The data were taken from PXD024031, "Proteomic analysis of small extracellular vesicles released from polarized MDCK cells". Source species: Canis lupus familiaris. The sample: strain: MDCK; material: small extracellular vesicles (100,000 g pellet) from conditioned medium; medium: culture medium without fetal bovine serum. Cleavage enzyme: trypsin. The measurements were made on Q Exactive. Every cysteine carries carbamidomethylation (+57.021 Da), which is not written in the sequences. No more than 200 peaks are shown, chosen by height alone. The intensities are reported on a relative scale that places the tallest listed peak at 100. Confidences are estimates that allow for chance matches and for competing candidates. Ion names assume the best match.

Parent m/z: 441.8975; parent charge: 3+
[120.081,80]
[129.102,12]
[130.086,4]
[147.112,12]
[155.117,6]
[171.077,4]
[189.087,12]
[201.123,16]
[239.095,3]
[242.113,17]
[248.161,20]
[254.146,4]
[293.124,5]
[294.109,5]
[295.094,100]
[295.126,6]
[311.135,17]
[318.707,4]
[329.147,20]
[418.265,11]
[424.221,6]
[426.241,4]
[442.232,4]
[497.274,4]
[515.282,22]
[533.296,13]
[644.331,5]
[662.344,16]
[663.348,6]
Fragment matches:
mz,ion
147.112,y1 +K
248.161,y2 +T
418.265,y4 +GL
533.296,y5 +D
515.282,b5
662.344,b6 +F
129.102,y1-H2O
130.086,y1-NH3
201.123,y4-NH3 2+
426.241,b4-H2O
497.274,b5-H2O
644.331,b6-H2O
120.081,imm. F
663.348,b6 M+1
Top hit: KLDSAFEDGLTK (high, 99%)
Molecular formula: C58H94N14O21
Error: -0.8 ppm
Explained intensity: 52%
Precursor neutral mass: 1322.671 Da
Order not shown by the fragments: K1-A5, G9-L10